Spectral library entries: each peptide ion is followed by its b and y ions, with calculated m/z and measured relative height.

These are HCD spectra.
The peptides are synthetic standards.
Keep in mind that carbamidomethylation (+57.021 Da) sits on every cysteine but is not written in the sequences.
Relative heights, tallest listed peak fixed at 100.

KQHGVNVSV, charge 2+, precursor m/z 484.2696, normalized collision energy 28
118.09 17 [y1], 205.12 83 [y2], 257.16 5 [b2], 275.66 2 [b5(2+)], 304.19 5 [y3]
332.68 44 [b6(2+)], 382.21 100 [b7(2+)], 394.22 20 [b3], 418.23 3 [y4], 425.73 86 [b8(2+)]
451.24 3 [b4], 550.31 19 [b5], 664.35 41 [b6], 711.38 10 [y7], 763.42 59 [b7]
850.45 13 [b8]

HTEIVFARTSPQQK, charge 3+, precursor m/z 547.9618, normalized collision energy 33
147.11 71 [y1], 239.11 100 [b2], 275.17 24 [y2], 290.66 4 [b5(2+)], 368.16 22 [b3]
403.23 2 [y3], 458.25 2 [y8(2+)], 477.76 7 [b8(2+)], 481.24 40 [b4], 500.28 27 [y4]
528.29 7 [b9(2+)], 531.79 9 [y9(2+)], 571.80 67 [b10(2+)], 580.31 29 [b5], 581.32 29 [y10(2+)]
587.31 9 [y5], 620.33 24 [b11(2+)], 637.86 24 [y11(2+)], 684.36 58 [b12(2+)], 688.36 11 [y6]
702.39 53 [y12(2+)], 727.38 7 [b6], 748.39 24 [b13(2+)], 752.91 82 [y13(2+)], 844.46 7 [y7]
915.50 13 [y8], 1062.57 27 [y9], 1142.60 2 [b10], 1161.64 16 [y10], 1274.72 4 [y11]

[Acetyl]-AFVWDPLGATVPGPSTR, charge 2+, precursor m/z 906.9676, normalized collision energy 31
175.12 4 [y1], 261.12 37 [b2], 360.19 45 [b3], 460.25 3 [y4], 517.27 2 [y5]
546.27 10 [b4], 576.82 8 [y12(2+)], 614.33 100 [y6], 661.30 4 [b5], 713.39 8 [y7]
758.35 4 [b6], 814.44 12 [y8], 871.43 1 [b7], 885.48 7 [y9], 928.46 4 [b8]
942.50 12 [y10], 999.49 2 [b9], 1055.58 3 [y11], 1152.64 40 [y12], 1267.66 14 [y13]
1453.74 7 [y14]

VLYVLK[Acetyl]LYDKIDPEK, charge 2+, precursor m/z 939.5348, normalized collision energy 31
147.11 18 [y1], 213.16 41 [b2], 276.16 9 [y2], 373.21 100 [y3], 376.22 78 [b3]
475.29 24 [b4], 488.24 19 [y4], 588.38 11 [b5], 601.32 8 [y5], 645.85 8 [y10(2+)]
702.39 11 [y11(2+)], 729.41 23 [y6], 751.93 13 [y12(2+)], 758.48 22 [b6], 833.46 26 [y13(2+)]
844.44 21 [y7], 871.57 8 [b7], 890.00 5 [y14(2+)], 1007.50 56 [y8], 1120.59 59 [y9]
1290.69 50 [y10], 1390.83 9 [b11], 1403.78 43 [y11], 1502.85 18 [y12], 1505.86 38 [b12]
1665.91 7 [y13]

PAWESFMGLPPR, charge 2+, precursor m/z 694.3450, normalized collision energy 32
169.10 45 [b2], 175.12 20 [y1], 272.17 11 [y2], 355.18 27 [b3], 369.22 86 [y3]
482.31 4 [y4], 484.22 26 [b4], 539.33 34 [y5], 571.25 9 [b5], 670.37 42 [y6]
817.44 39 [y7], 849.36 3 [b7], 904.47 100 [y8], 1019.47 3 [b9], 1033.51 73 [y9]
1219.59 68 [y10], 1290.63 36 [y11]

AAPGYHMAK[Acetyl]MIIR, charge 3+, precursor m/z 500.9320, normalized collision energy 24
143.08 11 [b2], 288.20 2 [y2], 401.29 2 [y3], 452.76 2 [y7(2+)], 521.29 4 [y8(2+)]
532.33 7 [y4], 602.82 4 [y9(2+)], 631.33 15 [y10(2+)], 679.86 100 [y11(2+)], 702.43 4 [y5]
773.47 4 [y6], 904.51 2 [y7]

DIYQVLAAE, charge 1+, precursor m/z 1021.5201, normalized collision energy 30
148.06 5 [y1], 219.10 12 [y2], 229.12 36 [b2], 392.18 47 [b3], 520.24 100 [b4]
619.31 88 [b5], 732.39 14 [b6], 803.43 12 [b7]